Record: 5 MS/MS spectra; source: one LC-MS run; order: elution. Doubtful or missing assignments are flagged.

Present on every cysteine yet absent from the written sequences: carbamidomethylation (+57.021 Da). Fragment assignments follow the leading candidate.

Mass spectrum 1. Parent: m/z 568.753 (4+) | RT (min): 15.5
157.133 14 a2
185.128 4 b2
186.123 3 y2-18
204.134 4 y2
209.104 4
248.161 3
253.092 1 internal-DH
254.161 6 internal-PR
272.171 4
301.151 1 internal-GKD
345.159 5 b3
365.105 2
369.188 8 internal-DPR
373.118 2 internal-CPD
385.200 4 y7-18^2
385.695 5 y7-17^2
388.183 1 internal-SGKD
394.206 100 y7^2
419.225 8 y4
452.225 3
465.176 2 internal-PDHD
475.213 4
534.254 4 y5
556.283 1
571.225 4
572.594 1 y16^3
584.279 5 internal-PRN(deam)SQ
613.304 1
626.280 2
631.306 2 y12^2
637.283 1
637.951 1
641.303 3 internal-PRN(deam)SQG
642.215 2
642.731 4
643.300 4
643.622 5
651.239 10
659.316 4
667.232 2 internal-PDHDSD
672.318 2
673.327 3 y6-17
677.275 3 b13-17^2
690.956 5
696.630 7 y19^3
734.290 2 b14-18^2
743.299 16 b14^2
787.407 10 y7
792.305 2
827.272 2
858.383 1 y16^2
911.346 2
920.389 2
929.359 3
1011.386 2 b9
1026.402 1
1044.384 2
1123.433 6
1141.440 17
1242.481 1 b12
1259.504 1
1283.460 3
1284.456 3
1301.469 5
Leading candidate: ALCPDHDSDSSGKDPRN(deam)SQGK
Estimated confidence: 0.80
Close rivals: ALCPDHDSDSSGKDPRNSQ(deam)GK (prob. 0.05)

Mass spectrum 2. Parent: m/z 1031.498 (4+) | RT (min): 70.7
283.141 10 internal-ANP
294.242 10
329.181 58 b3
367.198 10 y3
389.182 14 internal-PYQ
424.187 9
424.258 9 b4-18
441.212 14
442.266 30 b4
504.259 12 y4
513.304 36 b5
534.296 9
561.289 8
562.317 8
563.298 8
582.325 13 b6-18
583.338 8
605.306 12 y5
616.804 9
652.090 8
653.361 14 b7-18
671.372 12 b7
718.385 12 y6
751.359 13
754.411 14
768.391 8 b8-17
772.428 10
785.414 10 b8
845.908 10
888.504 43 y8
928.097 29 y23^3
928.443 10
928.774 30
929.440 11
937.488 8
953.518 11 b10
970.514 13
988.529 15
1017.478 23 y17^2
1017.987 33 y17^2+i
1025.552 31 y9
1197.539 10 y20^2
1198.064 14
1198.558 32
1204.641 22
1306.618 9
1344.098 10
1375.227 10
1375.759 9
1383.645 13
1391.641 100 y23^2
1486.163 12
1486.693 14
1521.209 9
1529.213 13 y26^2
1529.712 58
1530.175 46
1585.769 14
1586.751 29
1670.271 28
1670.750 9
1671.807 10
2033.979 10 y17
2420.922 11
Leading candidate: SLQLASANPAISSTPYQCTVCQSEYNNLHGLLTHYGK
Estimated confidence: 0.90
PTMs: only the fixed ones; Molecular formula: C178H276N50O59S2; Calculated monoisotopic mass: 4121.9575 Da

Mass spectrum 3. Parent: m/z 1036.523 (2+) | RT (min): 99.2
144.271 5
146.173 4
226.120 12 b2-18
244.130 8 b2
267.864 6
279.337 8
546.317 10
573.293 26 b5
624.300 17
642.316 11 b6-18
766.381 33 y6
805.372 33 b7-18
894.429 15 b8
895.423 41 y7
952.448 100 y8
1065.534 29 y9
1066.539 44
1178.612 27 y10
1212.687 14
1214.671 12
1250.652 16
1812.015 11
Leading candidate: (carb)-TVLDTSYALIGETVNNYR
Estimated confidence: 0.90
PTMs: carbamylation on the N-terminus; Molecular formula: C90H142N24O32; Calculated monoisotopic mass: 2071.0222 Da

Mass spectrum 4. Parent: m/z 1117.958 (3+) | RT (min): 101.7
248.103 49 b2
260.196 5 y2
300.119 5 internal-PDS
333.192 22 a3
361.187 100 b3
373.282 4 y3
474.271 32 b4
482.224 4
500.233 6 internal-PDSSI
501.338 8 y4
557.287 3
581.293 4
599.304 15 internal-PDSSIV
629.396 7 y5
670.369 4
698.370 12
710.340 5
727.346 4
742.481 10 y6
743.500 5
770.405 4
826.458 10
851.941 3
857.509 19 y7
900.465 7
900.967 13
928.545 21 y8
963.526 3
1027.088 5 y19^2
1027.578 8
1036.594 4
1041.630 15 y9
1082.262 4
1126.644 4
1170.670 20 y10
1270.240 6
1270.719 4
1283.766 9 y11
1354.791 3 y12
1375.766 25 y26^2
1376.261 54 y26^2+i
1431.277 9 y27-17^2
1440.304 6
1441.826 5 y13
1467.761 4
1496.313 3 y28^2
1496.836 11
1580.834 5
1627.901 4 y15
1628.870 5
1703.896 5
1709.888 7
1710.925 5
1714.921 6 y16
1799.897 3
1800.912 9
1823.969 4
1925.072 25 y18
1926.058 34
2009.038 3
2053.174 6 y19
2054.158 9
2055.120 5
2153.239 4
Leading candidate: (carb)-GFIIQPDSSIVVKPISGESAIELADIQQILK
Estimated confidence: 0.99
PTMs: carbamylation on the N-terminus; Molecular formula: C151H251N37O48; Calculated monoisotopic mass: 3350.8337 Da

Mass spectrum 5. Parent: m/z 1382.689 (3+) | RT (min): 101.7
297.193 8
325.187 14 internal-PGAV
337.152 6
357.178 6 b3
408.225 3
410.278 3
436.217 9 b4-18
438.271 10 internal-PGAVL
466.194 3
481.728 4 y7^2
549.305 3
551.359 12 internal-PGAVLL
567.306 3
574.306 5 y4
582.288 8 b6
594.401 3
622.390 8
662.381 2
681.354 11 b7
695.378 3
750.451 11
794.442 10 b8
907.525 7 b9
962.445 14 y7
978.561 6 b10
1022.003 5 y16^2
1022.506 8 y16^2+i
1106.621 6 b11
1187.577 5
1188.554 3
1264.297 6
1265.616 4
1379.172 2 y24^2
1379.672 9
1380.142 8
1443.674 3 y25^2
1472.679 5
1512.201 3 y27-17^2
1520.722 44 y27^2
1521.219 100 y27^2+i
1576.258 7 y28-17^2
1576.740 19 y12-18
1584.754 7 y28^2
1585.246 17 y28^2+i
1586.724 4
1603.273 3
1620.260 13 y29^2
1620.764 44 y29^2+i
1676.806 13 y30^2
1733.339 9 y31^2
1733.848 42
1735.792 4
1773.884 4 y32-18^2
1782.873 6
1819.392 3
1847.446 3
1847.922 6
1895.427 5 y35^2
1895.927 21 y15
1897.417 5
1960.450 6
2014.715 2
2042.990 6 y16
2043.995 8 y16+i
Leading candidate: VQEPGAVLLAQPGEALAEASGDFISTQYILDCVERNER
Estimated confidence: 0.90
PTMs: only the fixed ones; Molecular formula: C179H285N49O62S; Calculated monoisotopic mass: 4145.0375 Da

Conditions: Source organism: Homo sapiens. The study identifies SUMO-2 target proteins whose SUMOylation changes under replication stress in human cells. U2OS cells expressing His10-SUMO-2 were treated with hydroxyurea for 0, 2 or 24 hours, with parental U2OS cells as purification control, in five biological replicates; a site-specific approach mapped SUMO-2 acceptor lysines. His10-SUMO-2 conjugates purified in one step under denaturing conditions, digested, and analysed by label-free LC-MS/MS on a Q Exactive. Recorded for this sample: strain: U2OS; treatment: hydroxyurea; time: 24 h; extract: His10-SUMO-2 conjugate purification (denaturing). Proteolysis was carried out with trypsin. Fragmentation: HCD.